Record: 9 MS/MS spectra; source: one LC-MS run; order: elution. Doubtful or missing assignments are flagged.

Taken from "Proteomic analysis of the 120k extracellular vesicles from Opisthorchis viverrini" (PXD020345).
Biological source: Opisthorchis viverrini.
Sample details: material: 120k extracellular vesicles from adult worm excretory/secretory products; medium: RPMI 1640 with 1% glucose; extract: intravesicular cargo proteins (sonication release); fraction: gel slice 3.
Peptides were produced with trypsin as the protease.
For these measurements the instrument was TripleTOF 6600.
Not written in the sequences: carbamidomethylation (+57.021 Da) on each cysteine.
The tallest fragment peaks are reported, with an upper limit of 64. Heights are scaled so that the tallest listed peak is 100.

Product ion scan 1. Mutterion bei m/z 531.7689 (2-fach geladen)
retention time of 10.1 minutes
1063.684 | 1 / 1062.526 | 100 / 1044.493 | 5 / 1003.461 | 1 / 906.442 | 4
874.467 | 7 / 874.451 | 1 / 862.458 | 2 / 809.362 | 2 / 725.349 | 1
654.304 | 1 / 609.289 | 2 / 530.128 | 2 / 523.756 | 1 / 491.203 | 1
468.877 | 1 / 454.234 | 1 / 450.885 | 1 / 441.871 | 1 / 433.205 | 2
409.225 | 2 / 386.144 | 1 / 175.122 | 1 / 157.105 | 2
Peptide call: RPAEAEAYR 90%
Bond coverage: 6 of 8
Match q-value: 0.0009
Interpreted peaks: y1-18 at 157.105; y1 at 175.122; y3 at 409.225; b4 at 454.234; y5 at 609.289; b6 at 654.304; b7 at 725.349; y7 at 809.362; y8 at 906.442; precursor at 1062.526

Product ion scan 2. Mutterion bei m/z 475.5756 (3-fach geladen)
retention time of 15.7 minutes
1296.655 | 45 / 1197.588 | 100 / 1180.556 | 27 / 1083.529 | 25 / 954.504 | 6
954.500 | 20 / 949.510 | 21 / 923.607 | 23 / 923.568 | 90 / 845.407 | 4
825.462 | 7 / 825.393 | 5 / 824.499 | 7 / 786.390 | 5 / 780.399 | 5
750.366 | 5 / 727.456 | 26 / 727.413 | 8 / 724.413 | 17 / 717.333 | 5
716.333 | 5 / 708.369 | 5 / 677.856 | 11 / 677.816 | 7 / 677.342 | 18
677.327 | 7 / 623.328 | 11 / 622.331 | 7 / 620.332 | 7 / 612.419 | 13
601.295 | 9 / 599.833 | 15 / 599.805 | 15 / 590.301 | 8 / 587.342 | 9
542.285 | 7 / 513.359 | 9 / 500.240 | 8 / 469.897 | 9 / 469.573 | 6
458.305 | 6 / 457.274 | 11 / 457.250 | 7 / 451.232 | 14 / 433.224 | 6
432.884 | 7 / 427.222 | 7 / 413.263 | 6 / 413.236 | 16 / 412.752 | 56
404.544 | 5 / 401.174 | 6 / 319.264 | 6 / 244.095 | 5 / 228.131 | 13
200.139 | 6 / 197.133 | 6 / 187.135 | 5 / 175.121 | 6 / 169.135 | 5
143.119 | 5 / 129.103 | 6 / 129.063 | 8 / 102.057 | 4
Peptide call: AGVNEETHEAVLR 99%
Bond coverage: 10 of 12
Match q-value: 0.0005
Interpreted peaks: immonium E at 102.057; b2 at 129.063; y1 at 175.121; a3 at 200.139; b3 at 228.131; internal-NE at 244.095; y7(2+) at 413.236; y11(3+) at 432.884; y11(3+) isotope at 433.224; y4 at 458.305; precursor-18(3+) at 469.573; precursor-17(3+) at 469.897; y9(2+) at 542.285; y5 at 587.342; y10-18(2+) at 590.301; y12(2+) at 677.342; y6 at 724.413; y7 at 825.462; y8 at 954.500; y9 at 1083.529; y10-17 at 1180.556; y10 at 1197.588; y11 at 1296.655

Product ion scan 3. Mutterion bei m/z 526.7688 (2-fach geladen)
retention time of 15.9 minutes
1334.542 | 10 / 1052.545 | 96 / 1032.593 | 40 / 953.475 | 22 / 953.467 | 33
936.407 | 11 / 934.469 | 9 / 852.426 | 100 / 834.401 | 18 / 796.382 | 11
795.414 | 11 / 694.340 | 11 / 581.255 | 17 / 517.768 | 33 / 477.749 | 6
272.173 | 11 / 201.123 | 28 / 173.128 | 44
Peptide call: VTGTIENYR 99%
Bond coverage: 5 of 8
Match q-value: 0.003
Interpreted peaks: a2 at 173.128; b2 at 201.123; precursor-18(2+) at 517.768; y4 at 581.255; y5 at 694.340; y6 at 795.414; y7-18 at 834.401; y7 at 852.426; y8-17 at 936.407; y8 at 953.467; precursor at 1052.545

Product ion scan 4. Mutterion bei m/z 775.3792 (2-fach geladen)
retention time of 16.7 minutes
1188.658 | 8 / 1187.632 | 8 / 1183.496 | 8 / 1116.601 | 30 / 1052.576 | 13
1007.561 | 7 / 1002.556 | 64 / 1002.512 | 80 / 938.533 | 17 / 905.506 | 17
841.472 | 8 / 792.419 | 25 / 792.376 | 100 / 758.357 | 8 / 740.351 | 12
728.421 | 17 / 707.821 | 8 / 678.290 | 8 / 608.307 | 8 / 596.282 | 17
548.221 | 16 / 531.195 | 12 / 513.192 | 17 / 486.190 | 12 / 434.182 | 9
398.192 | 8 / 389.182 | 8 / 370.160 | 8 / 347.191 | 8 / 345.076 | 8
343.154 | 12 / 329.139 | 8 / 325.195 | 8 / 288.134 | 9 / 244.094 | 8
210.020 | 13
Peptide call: SSSTANPIPVSM(ox)TNK 90%
Bond coverage: 5 of 14
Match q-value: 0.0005
Interpreted peaks: b3-18 at 244.094; b5 at 434.182; b6-17 at 531.195; b6 at 548.221; y5 at 596.282; y6-17 at 678.290; b8-18 at 740.351; b8 at 758.357; y7 at 792.376; y8-64 at 841.472; y9 at 1002.512; y11 at 1187.632

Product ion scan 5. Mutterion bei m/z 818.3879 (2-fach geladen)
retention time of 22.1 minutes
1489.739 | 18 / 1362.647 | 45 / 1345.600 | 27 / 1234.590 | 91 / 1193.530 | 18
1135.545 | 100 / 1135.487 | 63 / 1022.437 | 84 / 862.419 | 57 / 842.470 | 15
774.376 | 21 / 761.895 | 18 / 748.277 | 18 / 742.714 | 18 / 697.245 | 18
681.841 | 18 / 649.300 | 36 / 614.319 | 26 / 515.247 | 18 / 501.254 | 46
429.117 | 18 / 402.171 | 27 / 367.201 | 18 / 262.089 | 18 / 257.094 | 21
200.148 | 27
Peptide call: ICQVLCGGVDVCQK 90%
Bond coverage: 6 of 13
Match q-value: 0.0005
Interpreted peaks: b3 at 402.171; b4 at 501.254; b5 at 614.319; y5 at 649.300; y12(2+) at 681.841; b6 at 774.376; y8 at 862.419; y9 at 1022.437; y10 at 1135.545; y11 at 1234.590; y12-17 at 1345.600; y12 at 1362.647

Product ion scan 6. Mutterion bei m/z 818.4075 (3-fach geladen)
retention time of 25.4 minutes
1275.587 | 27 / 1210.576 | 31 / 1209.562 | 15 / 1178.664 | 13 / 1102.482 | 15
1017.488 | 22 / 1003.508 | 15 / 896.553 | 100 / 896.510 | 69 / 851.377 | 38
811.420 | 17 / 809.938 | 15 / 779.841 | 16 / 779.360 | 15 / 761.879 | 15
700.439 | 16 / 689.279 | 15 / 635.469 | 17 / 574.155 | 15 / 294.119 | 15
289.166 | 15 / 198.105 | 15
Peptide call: RLPYGLPVPGQSSSYSTESASGGR 60%
Interpreted peaks: y3 at 289.166; b6 at 700.439; y16(2+) at 779.360; y9 at 851.377; b8 at 896.553; b11 at 1178.664; y13 at 1275.587

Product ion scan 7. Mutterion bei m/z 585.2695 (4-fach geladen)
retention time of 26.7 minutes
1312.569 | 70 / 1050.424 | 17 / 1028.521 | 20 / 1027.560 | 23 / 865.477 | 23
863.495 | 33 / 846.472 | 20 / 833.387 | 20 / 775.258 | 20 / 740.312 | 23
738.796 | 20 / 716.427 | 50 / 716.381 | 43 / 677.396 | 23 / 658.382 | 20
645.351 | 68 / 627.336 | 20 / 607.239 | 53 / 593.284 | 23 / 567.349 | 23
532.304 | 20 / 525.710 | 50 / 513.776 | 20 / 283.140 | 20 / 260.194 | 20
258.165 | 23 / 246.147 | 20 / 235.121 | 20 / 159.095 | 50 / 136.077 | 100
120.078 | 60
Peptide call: KHCYETCAYVYFAEQQLK 90%
Bond coverage: 7 of 17
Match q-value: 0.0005
Interpreted peaks: immonium F at 120.078; immonium Y at 136.077; y2 at 260.194; y8(2+) at 513.776; b8(2+) at 525.710; b9(2+) at 607.239; y5-18 at 627.336; y5 at 645.351; y6 at 716.381; y7 at 863.495; b8 at 1050.424; b10 at 1312.569

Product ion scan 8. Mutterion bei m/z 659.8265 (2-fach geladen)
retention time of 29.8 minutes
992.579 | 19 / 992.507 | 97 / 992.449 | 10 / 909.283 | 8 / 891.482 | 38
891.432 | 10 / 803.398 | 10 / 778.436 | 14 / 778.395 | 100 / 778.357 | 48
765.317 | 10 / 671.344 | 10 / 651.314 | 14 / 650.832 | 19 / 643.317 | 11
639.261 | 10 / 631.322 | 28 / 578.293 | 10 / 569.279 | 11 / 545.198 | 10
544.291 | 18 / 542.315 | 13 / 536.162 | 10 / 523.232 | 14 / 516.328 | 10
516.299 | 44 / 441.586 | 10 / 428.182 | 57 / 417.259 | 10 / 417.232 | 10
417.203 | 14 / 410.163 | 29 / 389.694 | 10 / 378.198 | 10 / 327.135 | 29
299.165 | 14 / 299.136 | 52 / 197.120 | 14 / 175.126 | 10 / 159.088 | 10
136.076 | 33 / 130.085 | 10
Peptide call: YYTIFDVGNAR 99%
Bond coverage: 8 of 10
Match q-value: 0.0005
Interpreted peaks: immonium Y at 136.076; y1 at 175.126; a2 at 299.136; b2 at 327.135; y7(2+) at 389.694; b3-18 at 410.163; y4 at 417.232; b3 at 428.182; y5 at 516.299; y10-18(2+) at 569.279; y10(2+) at 578.293; y6 at 631.322; precursor-18(2+) at 650.832; precursor-17(2+) at 651.314; y7 at 778.395; b6 at 803.398; y8 at 891.482; y9 at 992.507

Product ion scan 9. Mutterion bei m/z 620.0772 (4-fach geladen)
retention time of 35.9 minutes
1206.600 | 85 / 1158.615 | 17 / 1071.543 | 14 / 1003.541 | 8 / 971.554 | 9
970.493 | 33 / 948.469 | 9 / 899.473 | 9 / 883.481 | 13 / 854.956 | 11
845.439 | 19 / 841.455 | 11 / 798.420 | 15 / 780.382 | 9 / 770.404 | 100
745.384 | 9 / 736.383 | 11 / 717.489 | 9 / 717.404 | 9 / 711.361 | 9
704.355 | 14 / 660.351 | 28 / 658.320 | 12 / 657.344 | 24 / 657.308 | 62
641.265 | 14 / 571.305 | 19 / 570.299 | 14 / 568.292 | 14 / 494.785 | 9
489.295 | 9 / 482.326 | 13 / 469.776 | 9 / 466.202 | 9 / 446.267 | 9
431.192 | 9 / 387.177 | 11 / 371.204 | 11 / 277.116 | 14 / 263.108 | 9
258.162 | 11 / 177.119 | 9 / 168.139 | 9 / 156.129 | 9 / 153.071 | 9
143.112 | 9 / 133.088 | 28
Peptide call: IHKVPSNETEAISTSLLSFFEK 90%
Bond coverage: 10 of 21
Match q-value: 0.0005
Interpreted peaks: internal-FE at 277.116; b10(2+) at 568.292; y4 at 570.299; y10-17(2+) at 571.305; y5 at 657.308; y5 isotope at 658.320; b12(2+) at 660.351; y13(2+) at 736.383; b14-18(2+) at 745.384; y6 at 770.404; b16-18(2+) at 845.439; y7 at 883.481; y16-18(2+) at 899.473; y8 at 970.493; y9 at 1071.543; y10 at 1158.615; b11 at 1206.600